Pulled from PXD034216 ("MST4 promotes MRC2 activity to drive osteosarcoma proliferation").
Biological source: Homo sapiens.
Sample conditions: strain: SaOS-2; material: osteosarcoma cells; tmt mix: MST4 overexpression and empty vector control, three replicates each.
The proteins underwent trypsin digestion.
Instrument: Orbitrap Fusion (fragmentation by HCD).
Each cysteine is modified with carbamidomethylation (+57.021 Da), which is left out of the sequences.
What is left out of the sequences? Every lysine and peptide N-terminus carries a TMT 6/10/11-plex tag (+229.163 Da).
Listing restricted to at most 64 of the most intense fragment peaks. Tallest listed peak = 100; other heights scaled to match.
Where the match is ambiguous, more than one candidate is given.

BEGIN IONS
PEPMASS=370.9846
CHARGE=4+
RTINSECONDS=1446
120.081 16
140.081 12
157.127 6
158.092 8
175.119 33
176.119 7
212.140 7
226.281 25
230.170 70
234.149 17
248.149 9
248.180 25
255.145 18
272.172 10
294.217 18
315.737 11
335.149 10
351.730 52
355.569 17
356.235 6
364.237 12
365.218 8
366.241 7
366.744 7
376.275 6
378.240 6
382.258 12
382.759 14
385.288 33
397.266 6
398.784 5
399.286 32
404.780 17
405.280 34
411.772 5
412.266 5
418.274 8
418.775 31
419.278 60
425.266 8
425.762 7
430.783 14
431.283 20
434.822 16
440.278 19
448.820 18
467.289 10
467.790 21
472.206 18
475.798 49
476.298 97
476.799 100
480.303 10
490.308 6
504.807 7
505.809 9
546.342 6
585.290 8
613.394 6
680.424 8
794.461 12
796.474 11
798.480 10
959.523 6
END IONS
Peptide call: KPLVIHCR
How sure: 90%
Calculated mass: 1479.9114 Da
Precursor error: -1.4 ppm
Share of listed intensity explained: 18%
Protein: 3'-5' RNA nuclease TATDN2 (TATDN2, Q93075)
Residues: 625-632
Residues the ladder does not order: P2-L3
Assigned peaks: 158.092 y1-NH3, 175.119 y1, 230.170 tag ion, 294.217 b1++, 335.149 y2, 399.286 b3++, 448.820 b4++, 472.206 y3, 585.290 y4